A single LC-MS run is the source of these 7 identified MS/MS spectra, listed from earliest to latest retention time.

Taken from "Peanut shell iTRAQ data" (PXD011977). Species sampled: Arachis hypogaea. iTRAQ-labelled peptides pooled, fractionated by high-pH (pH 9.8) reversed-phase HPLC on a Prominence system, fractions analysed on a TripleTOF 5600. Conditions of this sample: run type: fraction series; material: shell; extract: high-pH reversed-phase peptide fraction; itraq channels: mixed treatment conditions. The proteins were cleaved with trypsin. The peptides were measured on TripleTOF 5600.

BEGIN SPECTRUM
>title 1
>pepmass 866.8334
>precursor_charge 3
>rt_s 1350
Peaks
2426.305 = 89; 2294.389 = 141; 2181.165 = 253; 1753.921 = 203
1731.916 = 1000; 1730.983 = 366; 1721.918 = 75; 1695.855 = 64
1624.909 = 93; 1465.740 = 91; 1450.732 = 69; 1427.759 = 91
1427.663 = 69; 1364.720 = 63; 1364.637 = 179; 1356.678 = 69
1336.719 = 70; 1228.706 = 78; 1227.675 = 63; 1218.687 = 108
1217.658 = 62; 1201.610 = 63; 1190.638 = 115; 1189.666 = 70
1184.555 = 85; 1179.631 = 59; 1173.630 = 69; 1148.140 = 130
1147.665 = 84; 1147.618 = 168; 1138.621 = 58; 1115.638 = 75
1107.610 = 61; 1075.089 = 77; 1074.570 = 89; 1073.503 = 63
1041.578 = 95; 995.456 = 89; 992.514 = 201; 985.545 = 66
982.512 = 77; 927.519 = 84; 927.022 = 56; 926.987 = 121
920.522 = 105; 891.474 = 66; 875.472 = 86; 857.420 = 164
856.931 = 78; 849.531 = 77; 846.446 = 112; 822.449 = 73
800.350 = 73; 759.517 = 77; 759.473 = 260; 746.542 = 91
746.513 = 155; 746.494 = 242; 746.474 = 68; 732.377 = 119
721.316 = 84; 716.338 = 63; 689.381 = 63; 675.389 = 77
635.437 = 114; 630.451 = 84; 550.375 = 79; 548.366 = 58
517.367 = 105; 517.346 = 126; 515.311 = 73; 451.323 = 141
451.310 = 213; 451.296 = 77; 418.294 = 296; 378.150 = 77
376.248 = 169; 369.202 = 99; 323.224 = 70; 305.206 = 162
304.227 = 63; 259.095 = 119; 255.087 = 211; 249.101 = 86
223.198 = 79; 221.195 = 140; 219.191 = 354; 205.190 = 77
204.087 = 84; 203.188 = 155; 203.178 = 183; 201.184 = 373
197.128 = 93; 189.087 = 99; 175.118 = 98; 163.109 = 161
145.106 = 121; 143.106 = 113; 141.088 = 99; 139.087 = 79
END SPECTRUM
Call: (itraq8)-LVLEPPRGDASANEVPVVK(itraq8) (0.90)
Interpreted peaks:
- 451.323: y1
- 746.513: y4
- 920.522: y15^2+
- 1041.578: y17^2+
- 418.294: b1
- 517.367: b2
- 630.451: b3
- 1624.909: b13
- 1753.921: b14
- 927.022: b15^2+
- 1228.706: y9-H2O
- 927.519: b15^2+ isotope

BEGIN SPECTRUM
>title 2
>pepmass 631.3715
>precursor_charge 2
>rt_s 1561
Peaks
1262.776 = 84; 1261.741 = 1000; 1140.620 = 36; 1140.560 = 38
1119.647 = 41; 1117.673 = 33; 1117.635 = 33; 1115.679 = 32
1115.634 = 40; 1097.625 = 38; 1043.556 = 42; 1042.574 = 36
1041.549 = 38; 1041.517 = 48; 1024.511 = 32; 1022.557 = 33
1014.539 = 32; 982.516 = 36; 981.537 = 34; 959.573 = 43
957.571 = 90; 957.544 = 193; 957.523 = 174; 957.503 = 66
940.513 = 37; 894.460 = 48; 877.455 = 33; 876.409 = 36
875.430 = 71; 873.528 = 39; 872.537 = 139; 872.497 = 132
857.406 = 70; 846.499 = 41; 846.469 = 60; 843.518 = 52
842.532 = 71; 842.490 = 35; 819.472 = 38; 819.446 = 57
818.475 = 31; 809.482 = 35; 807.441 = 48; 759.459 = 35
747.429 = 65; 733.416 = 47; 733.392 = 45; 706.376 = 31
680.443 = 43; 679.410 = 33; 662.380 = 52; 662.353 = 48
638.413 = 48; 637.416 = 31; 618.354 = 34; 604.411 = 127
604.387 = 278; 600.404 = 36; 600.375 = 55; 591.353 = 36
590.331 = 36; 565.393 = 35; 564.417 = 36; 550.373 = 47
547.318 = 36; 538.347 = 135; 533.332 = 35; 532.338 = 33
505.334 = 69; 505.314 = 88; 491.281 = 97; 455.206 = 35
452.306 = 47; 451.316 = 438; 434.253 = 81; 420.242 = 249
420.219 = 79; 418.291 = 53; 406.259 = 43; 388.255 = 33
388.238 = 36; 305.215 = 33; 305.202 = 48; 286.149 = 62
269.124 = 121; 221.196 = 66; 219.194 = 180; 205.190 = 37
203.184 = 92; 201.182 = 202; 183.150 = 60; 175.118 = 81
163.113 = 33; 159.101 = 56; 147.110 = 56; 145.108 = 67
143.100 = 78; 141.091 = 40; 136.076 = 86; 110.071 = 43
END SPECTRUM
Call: (itraq8)-DLEALIQR (0.90)
Interpreted peaks:
- 175.118: y1
- 600.375: y5
- 420.242: b1
- 533.332: b2
- 733.392: b4
- 846.499: b5
- 959.573: b6
- 286.149: y2-NH3
- 505.334: a2
- 1261.741: parent
- 305.215: tag ion

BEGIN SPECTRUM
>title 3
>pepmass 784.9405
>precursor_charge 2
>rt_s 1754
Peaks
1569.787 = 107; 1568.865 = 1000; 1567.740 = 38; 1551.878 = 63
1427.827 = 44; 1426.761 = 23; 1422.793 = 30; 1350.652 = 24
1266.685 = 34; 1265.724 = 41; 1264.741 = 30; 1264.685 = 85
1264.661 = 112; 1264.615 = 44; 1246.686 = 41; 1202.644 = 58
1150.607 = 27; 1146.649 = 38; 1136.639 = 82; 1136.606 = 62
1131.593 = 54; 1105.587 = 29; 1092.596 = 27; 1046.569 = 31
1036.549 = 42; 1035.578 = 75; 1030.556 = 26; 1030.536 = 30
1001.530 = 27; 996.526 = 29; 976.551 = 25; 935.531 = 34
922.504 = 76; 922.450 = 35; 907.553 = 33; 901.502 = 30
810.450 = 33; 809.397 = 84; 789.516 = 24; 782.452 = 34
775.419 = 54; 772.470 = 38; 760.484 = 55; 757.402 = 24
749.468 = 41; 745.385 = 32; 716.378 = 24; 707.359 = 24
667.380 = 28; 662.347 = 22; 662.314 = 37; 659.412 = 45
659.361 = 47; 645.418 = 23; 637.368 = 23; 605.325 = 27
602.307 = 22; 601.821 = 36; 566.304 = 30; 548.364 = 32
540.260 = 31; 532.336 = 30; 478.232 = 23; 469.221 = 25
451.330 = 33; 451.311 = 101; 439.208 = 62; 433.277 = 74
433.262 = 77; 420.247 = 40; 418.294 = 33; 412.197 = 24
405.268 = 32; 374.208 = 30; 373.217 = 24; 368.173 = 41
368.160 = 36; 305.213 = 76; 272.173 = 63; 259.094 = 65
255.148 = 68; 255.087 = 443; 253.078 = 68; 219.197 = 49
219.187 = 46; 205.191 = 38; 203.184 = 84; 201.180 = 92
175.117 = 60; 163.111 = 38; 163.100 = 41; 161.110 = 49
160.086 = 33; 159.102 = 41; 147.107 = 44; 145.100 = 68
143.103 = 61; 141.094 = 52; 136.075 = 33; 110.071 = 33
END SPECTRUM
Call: (itraq8)-QTLLFSATMPR (0.90)
Interpreted peaks:
- 175.117: y1
- 272.173: y2
- 809.397: y7
- 1035.578: y9
- 1136.606: y10
- 433.277: b1
- 760.484: b4
- 907.553: b5
- 255.148: y2-NH3
- 1568.865: parent
- 305.213: tag ion

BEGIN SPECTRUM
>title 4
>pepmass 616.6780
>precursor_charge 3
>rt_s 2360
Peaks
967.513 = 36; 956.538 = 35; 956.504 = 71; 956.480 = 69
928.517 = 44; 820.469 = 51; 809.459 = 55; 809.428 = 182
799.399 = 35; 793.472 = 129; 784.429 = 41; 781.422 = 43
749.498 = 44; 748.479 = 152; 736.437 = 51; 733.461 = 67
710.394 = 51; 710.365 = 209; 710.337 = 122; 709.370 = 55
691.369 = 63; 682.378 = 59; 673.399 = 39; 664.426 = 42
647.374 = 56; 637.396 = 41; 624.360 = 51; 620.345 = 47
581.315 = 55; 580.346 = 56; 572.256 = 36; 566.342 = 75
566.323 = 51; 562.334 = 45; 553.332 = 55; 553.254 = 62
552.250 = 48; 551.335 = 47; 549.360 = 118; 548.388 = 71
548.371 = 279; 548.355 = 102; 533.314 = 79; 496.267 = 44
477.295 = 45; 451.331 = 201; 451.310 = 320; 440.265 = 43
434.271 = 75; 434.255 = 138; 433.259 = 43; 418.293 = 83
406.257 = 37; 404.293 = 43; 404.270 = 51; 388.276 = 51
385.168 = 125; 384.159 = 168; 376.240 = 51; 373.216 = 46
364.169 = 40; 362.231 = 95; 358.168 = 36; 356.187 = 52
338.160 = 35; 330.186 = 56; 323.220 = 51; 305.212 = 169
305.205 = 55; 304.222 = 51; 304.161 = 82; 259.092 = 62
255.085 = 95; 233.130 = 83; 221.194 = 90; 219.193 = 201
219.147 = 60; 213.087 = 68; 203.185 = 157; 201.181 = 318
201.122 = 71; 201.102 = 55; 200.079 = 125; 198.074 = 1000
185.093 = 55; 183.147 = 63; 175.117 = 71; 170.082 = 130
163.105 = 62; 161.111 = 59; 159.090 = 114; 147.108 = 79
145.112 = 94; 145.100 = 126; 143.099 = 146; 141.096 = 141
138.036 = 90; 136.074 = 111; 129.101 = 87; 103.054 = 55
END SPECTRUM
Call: (itraq8)-EFEVFVGGLDK(itraq8) (0.90)
Interpreted peaks:
- 451.310: y1
- 566.342: y2
- 736.437: y4
- 793.472: y5
- 434.255: b1
- 581.315: b2
- 710.365: b3
- 809.428: b4
- 956.504: b5
- 406.257: a1
- 553.332: a2
- 682.378: a3
- 305.212: tag ion

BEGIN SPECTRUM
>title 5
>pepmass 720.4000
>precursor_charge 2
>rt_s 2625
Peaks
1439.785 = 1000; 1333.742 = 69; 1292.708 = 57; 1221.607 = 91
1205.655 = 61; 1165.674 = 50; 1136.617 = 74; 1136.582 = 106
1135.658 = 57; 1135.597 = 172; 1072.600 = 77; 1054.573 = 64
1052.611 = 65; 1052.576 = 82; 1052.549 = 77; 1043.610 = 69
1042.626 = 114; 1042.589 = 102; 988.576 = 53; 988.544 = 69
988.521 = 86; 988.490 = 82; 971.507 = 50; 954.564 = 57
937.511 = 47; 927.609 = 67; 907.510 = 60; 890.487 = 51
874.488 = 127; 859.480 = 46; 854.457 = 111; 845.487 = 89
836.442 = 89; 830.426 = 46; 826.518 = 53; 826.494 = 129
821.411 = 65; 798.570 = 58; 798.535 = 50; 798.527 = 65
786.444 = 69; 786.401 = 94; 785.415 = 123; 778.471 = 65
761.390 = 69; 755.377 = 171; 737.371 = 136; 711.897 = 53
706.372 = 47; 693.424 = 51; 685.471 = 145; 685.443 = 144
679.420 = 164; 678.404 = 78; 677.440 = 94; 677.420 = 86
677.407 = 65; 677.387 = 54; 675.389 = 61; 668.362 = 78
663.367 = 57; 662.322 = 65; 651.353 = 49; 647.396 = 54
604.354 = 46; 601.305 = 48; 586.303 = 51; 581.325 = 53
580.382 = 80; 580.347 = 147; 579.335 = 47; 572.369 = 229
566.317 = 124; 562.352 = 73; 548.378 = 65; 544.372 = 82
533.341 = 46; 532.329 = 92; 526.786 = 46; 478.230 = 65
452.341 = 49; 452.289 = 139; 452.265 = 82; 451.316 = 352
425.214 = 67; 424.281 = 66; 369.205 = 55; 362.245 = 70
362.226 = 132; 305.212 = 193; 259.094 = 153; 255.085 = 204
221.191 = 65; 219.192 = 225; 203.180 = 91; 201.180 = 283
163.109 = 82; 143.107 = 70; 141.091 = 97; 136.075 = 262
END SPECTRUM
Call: (itraq8)-FNIVEIMGGR (0.90)
Interpreted peaks:
- 662.322: y6
- 761.390: y7
- 874.488: y8
- 988.521: y9
- 566.317: b2
- 778.471: b4
- 907.510: b5
- 971.507: y9-NH3
- 890.487: b5-NH3
- 424.281: a1
- 711.897: parent-NH3^2+
- 1439.785: parent
- 305.212: tag ion

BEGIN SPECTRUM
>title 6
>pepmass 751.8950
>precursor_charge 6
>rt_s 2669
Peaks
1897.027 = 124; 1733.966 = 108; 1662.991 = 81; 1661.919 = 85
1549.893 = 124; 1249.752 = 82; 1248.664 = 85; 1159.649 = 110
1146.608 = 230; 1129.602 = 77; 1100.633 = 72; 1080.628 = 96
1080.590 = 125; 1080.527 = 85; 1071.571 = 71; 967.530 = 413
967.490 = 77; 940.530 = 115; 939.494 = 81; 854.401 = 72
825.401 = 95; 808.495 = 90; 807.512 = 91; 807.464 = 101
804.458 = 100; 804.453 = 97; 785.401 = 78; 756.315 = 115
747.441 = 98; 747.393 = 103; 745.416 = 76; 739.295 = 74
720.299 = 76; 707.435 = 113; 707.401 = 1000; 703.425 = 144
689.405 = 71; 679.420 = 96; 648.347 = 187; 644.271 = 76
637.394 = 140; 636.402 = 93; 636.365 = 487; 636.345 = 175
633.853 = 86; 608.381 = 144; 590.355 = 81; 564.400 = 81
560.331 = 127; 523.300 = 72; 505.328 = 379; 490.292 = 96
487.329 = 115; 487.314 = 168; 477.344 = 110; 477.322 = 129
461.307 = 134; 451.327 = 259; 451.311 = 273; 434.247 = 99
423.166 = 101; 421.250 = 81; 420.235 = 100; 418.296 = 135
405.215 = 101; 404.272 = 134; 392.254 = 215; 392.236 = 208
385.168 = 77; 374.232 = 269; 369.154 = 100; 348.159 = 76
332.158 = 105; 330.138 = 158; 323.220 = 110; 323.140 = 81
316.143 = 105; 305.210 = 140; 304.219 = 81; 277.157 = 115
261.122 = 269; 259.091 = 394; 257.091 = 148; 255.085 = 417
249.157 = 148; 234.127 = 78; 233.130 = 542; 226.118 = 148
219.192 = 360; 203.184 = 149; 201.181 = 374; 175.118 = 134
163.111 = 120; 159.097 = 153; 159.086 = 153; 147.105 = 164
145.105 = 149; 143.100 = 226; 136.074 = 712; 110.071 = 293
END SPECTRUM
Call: (itraq8)-SLMAPYLPQGGTGGGGSPYSEGGALYALGLIHANHGEGIK(itraq8) (0.90)
Interpreted peaks:
- 451.311: y1
- 564.400: y2
- 633.853: y9^2+
- 1549.893: y12
- 1662.991: y13
- 1733.966: y14
- 1897.027: y15
- 804.453: y21^3+
- 505.328: b2
- 636.365: b3
- 707.401: b4
- 804.458: b5
- 967.530: b6
- 1080.590: b7
- 1248.664: y9-H2O
- 940.530: y15-NH3^2+
- 487.314: b2-H2O
- 689.405: b4-H2O
- 1159.649: b8-H2O
- 608.381: a3
- 332.158: internal APY
- 405.215: internal GALY
- 110.071: Imm-H
- 136.074: Imm-Y
- 305.210: tag ion

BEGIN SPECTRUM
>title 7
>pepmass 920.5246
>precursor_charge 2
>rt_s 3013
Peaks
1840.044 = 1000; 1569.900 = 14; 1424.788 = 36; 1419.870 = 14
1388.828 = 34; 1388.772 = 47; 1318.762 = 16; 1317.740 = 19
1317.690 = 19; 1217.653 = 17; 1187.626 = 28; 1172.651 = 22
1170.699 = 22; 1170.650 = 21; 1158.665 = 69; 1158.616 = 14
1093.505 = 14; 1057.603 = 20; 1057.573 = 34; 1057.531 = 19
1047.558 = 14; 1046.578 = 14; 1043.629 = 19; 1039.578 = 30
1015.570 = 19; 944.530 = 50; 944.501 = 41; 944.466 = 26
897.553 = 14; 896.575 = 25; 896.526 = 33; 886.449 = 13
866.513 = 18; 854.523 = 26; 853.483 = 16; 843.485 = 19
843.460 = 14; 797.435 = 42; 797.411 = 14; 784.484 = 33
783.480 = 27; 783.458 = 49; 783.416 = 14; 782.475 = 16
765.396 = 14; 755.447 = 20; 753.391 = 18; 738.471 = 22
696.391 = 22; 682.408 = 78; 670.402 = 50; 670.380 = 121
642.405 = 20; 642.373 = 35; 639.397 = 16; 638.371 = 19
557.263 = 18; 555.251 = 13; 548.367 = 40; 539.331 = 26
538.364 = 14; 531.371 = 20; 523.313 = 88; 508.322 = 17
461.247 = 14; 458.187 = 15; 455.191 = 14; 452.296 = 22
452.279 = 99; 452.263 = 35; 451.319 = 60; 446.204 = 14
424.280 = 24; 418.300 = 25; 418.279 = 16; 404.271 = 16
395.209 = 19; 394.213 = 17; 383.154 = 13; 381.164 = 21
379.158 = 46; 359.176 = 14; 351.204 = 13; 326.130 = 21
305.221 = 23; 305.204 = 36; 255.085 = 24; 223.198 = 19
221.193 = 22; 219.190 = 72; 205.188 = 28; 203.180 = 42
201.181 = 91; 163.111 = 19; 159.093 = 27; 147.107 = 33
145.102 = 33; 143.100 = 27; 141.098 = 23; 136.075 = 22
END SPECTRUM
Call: (itraq8)-FAFILFDSGSK(itraq8) (0.99)
Interpreted peaks:
- 451.319: y1
- 682.408: y4
- 797.435: y5
- 944.501: y6
- 1057.573: y7
- 1170.650: y8
- 1317.740: y9
- 1388.772: y10
- 452.279: b1
- 523.313: b2
- 670.380: b3
- 783.480: b4
- 1043.629: b6
- 1158.665: b7
- 1039.578: y7-H2O
- 424.280: a1
- 1840.044: parent